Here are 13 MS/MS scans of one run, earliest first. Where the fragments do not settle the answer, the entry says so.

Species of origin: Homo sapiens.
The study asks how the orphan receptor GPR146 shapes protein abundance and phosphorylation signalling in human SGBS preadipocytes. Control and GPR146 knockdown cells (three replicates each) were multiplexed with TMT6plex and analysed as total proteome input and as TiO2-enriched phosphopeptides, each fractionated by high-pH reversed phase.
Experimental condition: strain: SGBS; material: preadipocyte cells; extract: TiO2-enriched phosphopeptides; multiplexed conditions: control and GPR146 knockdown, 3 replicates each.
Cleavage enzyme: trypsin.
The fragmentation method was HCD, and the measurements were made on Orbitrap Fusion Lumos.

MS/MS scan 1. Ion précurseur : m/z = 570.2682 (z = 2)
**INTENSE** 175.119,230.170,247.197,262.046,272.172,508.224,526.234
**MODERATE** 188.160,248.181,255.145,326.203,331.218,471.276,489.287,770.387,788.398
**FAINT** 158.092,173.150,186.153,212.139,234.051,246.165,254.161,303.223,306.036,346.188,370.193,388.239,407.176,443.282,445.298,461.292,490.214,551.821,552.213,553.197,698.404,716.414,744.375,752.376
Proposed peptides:
* [TMT6plex]-TGTPS[Phospho]DPR (prob. 90%)
* [TMT6plex]-TGT[Phospho]PSDPR (prob. 5%)
The site of the modification is ambiguous.
Assigned peaks under the best match: 272.172 is y2, 230.170 is intact tag, 175.119 is y1, 471.276 is b3-H2O, 255.145 is y2-NH3, 770.387 is b6-H3PO4, 331.218 is b1, 489.287 is b3, 254.161 is y2-H2O, 158.092 is y1-NH3, 388.239 is b2, 303.223 is a1, 461.292 is a3

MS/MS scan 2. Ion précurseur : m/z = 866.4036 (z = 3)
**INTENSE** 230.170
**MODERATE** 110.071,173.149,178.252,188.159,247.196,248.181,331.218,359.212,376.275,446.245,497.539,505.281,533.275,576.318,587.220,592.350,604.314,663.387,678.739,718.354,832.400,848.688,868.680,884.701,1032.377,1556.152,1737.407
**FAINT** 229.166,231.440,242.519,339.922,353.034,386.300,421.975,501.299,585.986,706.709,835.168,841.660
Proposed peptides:
* [TMT6plex]-ESSANNSVS[Phospho]PSES[Phospho]LRASEK[TMT6plex] (prob. 45%)
* [TMT6plex]-ESSANNS[Phospho]VSPSES[Phospho]LRASEK[TMT6plex] (prob. 20%)
* [TMT6plex]-ESSANNSVSPS[Phospho]ES[Phospho]LRASEK[TMT6plex] (prob. 15%)
* [TMT6plex]-ESSANNS[Phospho]VS[Phospho]PSESLRASEK[TMT6plex] (prob. 5%)
The site of the modification is ambiguous.
Assigned peaks under the best match: 230.170 is intact tag, 533.275 is b3, 376.275 is y1, 832.400 is b6, 331.218 is a1, 718.354 is b5, 663.387 is y4, 359.212 is b1, 592.350 is y3, 505.281 is a3, 604.314 is b4, 576.318 is a4, 446.245 is b2, 501.299 is y7-H3PO4++

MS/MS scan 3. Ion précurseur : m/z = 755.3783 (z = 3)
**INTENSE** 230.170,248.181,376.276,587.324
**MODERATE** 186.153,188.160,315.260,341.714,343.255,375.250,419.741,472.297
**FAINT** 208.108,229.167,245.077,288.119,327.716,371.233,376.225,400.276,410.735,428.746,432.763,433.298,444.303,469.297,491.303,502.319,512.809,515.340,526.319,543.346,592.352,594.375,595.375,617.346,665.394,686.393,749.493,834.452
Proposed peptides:
* [TMT6plex]-IGS[Phospho]GRSSPVT[Phospho]VNQTDK[TMT6plex] (prob. 65%)
* [TMT6plex]-IGS[Phospho]GRSS[Phospho]PVTVNQTDK[TMT6plex] (prob. 25%)
* [TMT6plex]-IGS[Phospho]GRS[Phospho]SPVTVNQTDK[TMT6plex] (prob. 5%)
The site of the modification is ambiguous.
Assigned peaks under the best match: 230.170 is intact tag, 376.276 is y1, 315.260 is a1, 343.255 is b1, 341.714 is b5-H3PO4++, 491.303 is y2, 592.352 is y3, 428.746 is b7-H3PO4++, 834.452 is y5, 526.319 is b4-H3PO4, 469.297 is b3-H3PO4, 400.276 is b2

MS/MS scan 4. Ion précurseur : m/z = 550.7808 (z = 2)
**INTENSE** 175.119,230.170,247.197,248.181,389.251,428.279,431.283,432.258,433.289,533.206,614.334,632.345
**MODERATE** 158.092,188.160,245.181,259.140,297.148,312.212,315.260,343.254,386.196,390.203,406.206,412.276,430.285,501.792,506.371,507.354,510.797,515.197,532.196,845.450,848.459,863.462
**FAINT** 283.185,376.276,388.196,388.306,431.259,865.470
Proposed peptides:
* [TMT6plex]-LSS[Phospho]DLTR (prob. 80%)
* [TMT6plex]-LS[Phospho]SDLTR (prob. 10%)
The site of the modification is ambiguous.
Assigned peaks under the best match: 230.170 is intact tag, 175.119 is y1, 614.334 is b4-H3PO4, 389.251 is y3, 158.092 is y1-NH3, 430.285 is b2, 343.254 is b1, 259.140 is y2-NH3, 501.792 is precursor-H3PO4++, 315.260 is a1, 412.276 is b2-H2O

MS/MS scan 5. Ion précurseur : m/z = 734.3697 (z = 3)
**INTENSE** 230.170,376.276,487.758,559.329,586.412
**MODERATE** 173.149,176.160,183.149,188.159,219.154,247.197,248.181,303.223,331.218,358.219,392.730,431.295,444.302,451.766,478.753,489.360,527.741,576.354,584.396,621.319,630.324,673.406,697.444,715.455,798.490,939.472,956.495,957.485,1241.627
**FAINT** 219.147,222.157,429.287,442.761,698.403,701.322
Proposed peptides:
* [TMT6plex]-TLDRS[Phospho]GDLGDM[Oxidation]EPLK[TMT6plex] (prob. 99%)
Assigned peaks: 230.170 is intact tag, 586.412 is y3, 376.276 is y1, 559.329 is b3, 331.218 is b1, 489.360 is y2, 444.302 is b2, 478.753 is b7-H3PO4++, 621.319 is b10-H3PO4++, 798.490 is y5-CH4SO, 697.444 is y4-H2O, 715.455 is y4, 527.741 is b7++, 1241.627 is b10-H3PO4, 358.219 is b4++, 303.223 is a1, 392.730 is b5-H3PO4++, 956.495 is b7-H3PO4, 698.403 is b4-NH3

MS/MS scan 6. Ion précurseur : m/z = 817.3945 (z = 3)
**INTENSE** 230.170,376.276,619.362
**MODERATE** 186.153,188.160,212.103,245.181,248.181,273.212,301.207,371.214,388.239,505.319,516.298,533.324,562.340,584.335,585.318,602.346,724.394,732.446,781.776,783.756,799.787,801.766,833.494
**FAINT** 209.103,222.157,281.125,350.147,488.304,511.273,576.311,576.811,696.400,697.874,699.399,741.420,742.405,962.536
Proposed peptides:
* [TMT6plex]-ASQS[Phospho]RPNSS[Phospho]ALETLGGEK[TMT6plex] (prob. 45%)
* [TMT6plex]-ASQS[Phospho]RPNS[Phospho]SALETLGGEK[TMT6plex] (prob. 40%)
* [TMT6plex]-ASQSRPNS[Phospho]S[Phospho]ALETLGGEK[TMT6plex] (prob. 15%)
The site of the modification is ambiguous.
Assigned peaks under the best match: 230.170 is intact tag, 619.362 is y4, 376.276 is y1, 301.207 is b1, 732.446 is y5, 273.212 is a1, 562.340 is y3, 516.298 is b3, 388.239 is b2, 833.494 is y6, 212.103 is internal-PN, 371.214 is b5-H3PO4++, 585.318 is b4-H3PO4, 505.319 is y2, 488.304 is a3, 962.536 is y7, 741.420 is b5-H3PO4

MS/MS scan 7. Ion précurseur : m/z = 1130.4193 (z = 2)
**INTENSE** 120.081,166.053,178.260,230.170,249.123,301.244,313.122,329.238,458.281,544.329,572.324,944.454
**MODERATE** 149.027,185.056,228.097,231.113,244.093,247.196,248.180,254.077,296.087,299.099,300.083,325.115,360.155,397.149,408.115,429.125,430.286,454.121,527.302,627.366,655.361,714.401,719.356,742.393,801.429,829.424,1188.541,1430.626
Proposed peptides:
* [TMT6plex]-VENM[Oxidation]SSNQDGNDS[Phospho]DEFM[Oxidation] (prob. 50%)
* [TMT6plex]-VENM[Oxidation]SS[Phospho]NQDGNDSDEFM[Oxidation] (prob. 25%)
* [TMT6plex]-VENM[Oxidation]S[Phospho]SNQDGNDSDEFM[Oxidation] (prob. 15%)
The site of the modification is ambiguous.
Assigned peaks under the best match: 230.170 is intact tag, 166.053 is y1, 458.281 is b2, 572.324 is b3, 249.123 is y2-CH4SO, 120.081 is immonium F, 329.238 is b1, 301.244 is a1, 544.329 is a3, 313.122 is y2, 655.361 is b4-CH4SO, 430.286 is a2, 742.393 is b5-CH4SO, 244.093 is internal-EN, 719.356 is b4, 829.424 is b6-CH4SO

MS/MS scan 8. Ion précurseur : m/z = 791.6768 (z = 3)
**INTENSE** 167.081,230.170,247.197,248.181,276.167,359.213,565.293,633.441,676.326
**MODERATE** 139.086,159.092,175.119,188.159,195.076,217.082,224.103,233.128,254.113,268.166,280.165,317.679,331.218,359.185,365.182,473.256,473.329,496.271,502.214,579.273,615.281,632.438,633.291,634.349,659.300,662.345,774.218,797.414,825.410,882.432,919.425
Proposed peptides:
* [TMT6plex]-EHS[Phospho]PYGPS[Phospho]PLGWPSSETR (prob. 99%)
Assigned peaks: 230.170 is intact tag, 676.326 is y6, 359.213 is b1, 276.167 is y2, 175.119 is y1, 919.425 is y8, 159.092 is immonium W, 496.271 is b2, 331.218 is a1, 882.432 is b6-H3PO4, 825.410 is b5-H3PO4, 659.300 is y6-NH3, 268.166 is internal-PLG, 662.345 is b4-H3PO4, 502.214 is internal-PSSET, 579.273 is y5

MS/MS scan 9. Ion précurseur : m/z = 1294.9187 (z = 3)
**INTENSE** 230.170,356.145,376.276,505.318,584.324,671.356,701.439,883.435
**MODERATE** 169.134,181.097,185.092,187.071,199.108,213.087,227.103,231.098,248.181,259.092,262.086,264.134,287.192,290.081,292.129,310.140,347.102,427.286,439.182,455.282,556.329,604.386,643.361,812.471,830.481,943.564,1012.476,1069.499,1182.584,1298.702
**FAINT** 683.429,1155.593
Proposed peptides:
* [TMT6plex]-GPAESPDEGITTTEGEGEC[Carbamidomethyl]EQT[Phospho]PEELEPVEK[TMT6plex] (prob. 55%)
* [TMT6plex]-GPAESPDEGIT[Phospho]TTEGEGEC[Carbamidomethyl]EQTPEELEPVEK[TMT6plex] (prob. 15%)
* [TMT6plex]-GPAESPDEGITT[Phospho]TEGEGEC[Carbamidomethyl]EQTPEELEPVEK[TMT6plex] (prob. 15%)
* [TMT6plex]-GPAESPDEGITTT[Phospho]EGEGEC[Carbamidomethyl]EQTPEELEPVEK[TMT6plex] (prob. 10%)
The site of the modification is ambiguous.
Assigned peaks under the best match: 701.439 is y4, 230.170 is intact tag, 584.324 is b4, 376.276 is y1, 505.318 is y2, 671.356 is b5, 883.435 is b7, 356.145 is internal-PEE, 1069.499 is b9, 455.282 is b3, 227.103 is internal-PE, 643.361 is a5, 287.192 is b1, 427.286 is a3, 556.329 is a4, 187.071 is internal-EG, 199.108 is internal-PE-CO, 830.481 is y5, 290.081 is internal-EC[Carbamidomethyl], 812.471 is y5-H2O, 1012.476 is b8, 943.564 is y6, 262.086 is internal-EC[Carbamidomethyl]-CO, 604.386 is y3, 213.087 is internal-PD, 1182.584 is b10, 185.092 is internal-SP, 259.092 is internal-EE, 231.098 is internal-TE, 347.102 is internal-GEC[Carbamidomethyl], 1298.702 is y9, 683.429 is y4-H2O

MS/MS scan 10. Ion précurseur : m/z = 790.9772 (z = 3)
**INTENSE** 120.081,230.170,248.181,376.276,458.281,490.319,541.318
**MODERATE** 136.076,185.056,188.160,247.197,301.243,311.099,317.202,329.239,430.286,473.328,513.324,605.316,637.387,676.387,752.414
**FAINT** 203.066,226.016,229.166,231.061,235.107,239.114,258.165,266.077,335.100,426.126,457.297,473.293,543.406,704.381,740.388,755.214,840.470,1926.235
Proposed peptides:
* [TMT6plex]-VEM[Oxidation]YS[Phospho]GS[Phospho]DDDDDFNK[TMT6plex] (prob. 45%)
* [TMT6plex]-VEM[Oxidation]Y[Phospho]SGS[Phospho]DDDDDFNK[TMT6plex] (prob. 25%)
* [TMT6plex]-VEM[Oxidation]Y[Phospho]S[Phospho]GSDDDDDFNK[TMT6plex] (prob. 25%)
The site of the modification is ambiguous.
Assigned peaks under the best match: 230.170 is intact tag, 458.281 is b2, 490.319 is y2, 120.081 is immonium F, 376.276 is y1, 541.318 is b3-CH4SO, 329.239 is b1, 605.316 is b3, 136.076 is immonium Y, 430.286 is a2, 301.243 is a1, 637.387 is y3, 752.414 is y4, 231.061 is internal-DD, 704.381 is b4-CH4SO, 203.066 is internal-DD-CO, 473.293 is y2-NH3

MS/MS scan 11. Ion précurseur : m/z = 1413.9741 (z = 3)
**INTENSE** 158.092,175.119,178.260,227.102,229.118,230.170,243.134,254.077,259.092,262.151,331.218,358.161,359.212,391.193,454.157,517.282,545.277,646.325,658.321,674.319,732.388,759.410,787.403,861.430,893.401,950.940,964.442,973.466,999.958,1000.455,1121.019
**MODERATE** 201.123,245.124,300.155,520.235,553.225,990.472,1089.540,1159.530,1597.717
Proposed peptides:
* [TMT6plex]-EGEELGEGERPEEDAAALELSS[Phospho]DEAVEVEEVIEESR (prob. 60%)
* [TMT6plex]-EGEELGEGERPEEDAAALELS[Phospho]SDEAVEVEEVIEESR (prob. 40%)
The site of the modification is ambiguous.
Assigned peaks under the best match: 230.170 is intact tag, 262.151 is y2, 545.277 is b3, 893.401 is b14++, 674.319 is b4, 1000.455 is b17++ 13C, 175.119 is y1, 331.218 is a1, 517.282 is a3, 391.193 is y3, 359.212 is b1, 646.325 is a4, 973.466 is b7, 964.442 is b16++, 732.388 is y6, 861.430 is y7, 999.958 is b17++, 787.403 is b5, 1121.019 is b19++, 229.118 is internal-VE, 259.092 is internal-EE, 243.134 is internal-EL, 358.161 is internal-EVE, 158.092 is y1-NH3, 658.321 is b10++, 759.410 is a5, 227.102 is internal-PE, 990.472 is y8, 300.155 is internal-ELG, 520.235 is y4, 1159.530 is b9, 245.124 is y2-NH3, 1089.540 is y9, 201.123 is internal-LS

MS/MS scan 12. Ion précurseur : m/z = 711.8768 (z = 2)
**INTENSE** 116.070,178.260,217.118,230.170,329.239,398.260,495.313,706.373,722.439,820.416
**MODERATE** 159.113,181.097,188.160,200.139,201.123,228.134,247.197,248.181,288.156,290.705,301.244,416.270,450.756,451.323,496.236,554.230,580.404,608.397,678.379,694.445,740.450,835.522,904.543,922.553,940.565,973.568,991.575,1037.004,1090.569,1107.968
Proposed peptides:
* [TMT6plex]-VS[Phospho]PLNLSSVTP (prob. 99%)
Assigned peaks: 116.070 is y1, 398.260 is b2-H3PO4, 230.170 is intact tag, 722.439 is b5-H3PO4, 820.416 is b5, 217.118 is y2, 495.313 is b3-H3PO4, 329.239 is b1, 706.373 is b4, 496.236 is b2, 678.379 is a4, 201.123 is internal-LS, 608.397 is b4-H3PO4, 200.139 is internal-LN-CO, 301.244 is a1, 288.156 is internal-LSS, 922.553 is b7-H3PO4, 228.134 is internal-LN, 835.522 is b6-H3PO4

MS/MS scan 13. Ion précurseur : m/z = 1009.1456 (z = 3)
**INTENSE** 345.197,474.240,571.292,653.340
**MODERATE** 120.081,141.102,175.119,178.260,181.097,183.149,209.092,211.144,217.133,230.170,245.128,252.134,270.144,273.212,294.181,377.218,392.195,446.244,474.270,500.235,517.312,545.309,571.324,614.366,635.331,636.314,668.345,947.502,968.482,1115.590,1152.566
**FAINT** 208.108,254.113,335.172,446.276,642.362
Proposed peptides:
* [TMT6plex]-DEPPPLS[Phospho]PAPLTPAT[Phospho]PSSLDPFFSR (prob. 50%)
* [TMT6plex]-DEPPPLS[Phospho]PAPLT[Phospho]PATPSSLDPFFSR (prob. 40%)
* none of these (prob. 10%)
The site of the modification is ambiguous.
Assigned peaks under the best match: 653.340 is y5, 474.240 is b2, 571.292 is b3, 345.197 is b1, 252.134 is internal-TPA-H2O, 245.128 is internal-PF, 217.133 is internal-PF-CO, 183.149 is internal-PL-CO, 446.244 is a2, 392.195 is y3-NH3, 230.170 is intact tag, 175.119 is y1, 1152.566 is y10, 668.345 is b4, 120.081 is immonium F, 636.314 is y5-NH3, 211.144 is internal-PL, 947.502 is b7-H3PO4, 500.235 is internal-PSSLD, 270.144 is internal-TPA, 635.331 is y5-H2O, 968.482 is y8, 1115.590 is b9-H3PO4